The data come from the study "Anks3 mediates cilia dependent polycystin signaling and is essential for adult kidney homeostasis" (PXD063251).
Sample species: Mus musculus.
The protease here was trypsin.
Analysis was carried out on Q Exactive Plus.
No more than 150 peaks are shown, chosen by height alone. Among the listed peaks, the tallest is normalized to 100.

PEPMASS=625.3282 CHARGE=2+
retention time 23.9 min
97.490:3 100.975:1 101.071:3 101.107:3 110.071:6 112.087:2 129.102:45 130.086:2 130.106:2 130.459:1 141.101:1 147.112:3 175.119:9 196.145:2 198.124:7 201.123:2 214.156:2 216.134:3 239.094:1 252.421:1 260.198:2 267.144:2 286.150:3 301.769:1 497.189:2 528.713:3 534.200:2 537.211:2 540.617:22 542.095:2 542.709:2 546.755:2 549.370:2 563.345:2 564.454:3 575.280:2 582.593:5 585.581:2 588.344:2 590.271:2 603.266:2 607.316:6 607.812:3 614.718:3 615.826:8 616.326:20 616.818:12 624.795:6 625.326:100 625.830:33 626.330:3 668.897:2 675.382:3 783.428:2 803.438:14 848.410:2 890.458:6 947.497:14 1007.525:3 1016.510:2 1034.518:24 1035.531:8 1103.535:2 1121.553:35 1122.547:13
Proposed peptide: KSSGSGASSVVQR
Estimated confidence: almost certain
Modified residues: none; Mass error: -0.3 ppm; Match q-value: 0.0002; Source protein: RNA polymerase II elongation factor ELL (Ell, O08856); Neutral mass: 1248.642 Da; Order taken from the database: G6-A7, S9-V10, V11-Q12
Fragment annotation: 101.071 is immonium Q, 101.107 is a1, 112.087 is immonium R-NH3, 175.119 is y1, 198.124 is b2-H2O, 216.134 is b2, 286.150 is y2-NH3, 575.280 is b7, 588.344 is y5, 616.326 is precursor-H2O^2+, 616.818 is precursor-NH3^2+, 625.326 is precursor^2+, 625.830 is precursor^2+ M+1, 626.330 is precursor^2+ M+2, 675.382 is y6, 803.438 is y8, 848.410 is b10, 890.458 is y9, 947.497 is y10, 1016.510 is y11-H2O, 1034.518 is y11, 1103.535 is y12-H2O, 1121.553 is y12, 1122.547 is y12 M+1